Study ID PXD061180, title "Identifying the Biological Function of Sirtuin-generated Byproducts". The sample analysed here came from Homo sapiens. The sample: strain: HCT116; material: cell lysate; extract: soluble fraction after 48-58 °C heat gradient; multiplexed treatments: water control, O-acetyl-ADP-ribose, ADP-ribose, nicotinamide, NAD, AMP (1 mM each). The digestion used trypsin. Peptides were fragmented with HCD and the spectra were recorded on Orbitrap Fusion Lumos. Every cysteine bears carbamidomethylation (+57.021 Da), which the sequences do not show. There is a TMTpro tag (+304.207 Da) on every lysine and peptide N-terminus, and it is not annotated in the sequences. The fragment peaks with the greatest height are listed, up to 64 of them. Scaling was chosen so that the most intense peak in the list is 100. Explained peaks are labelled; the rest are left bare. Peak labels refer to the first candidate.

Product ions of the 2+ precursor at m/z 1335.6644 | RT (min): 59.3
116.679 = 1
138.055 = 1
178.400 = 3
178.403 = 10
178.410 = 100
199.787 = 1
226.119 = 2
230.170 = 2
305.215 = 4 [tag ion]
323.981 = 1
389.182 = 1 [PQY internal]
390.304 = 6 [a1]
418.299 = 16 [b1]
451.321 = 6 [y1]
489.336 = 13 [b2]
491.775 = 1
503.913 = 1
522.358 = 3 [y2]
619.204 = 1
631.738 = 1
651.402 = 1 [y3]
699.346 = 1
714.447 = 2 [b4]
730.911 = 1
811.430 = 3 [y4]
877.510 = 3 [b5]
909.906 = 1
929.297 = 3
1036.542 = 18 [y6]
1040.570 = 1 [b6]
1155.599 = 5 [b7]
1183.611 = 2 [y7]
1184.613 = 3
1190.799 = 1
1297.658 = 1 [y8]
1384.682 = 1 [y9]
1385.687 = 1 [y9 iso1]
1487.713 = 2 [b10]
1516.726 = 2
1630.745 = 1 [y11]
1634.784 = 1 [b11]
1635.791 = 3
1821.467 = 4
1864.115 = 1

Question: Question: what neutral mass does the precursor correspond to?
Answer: 2669.314 Da. Working: subtract the proton mass 1.00728 from the m/z, then multiply by 2.

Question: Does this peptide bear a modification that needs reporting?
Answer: No, nothing to report.

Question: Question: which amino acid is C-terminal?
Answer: K, lysine.

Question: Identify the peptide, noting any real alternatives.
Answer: IAPQYYDMSNFPQCEAK, 0.99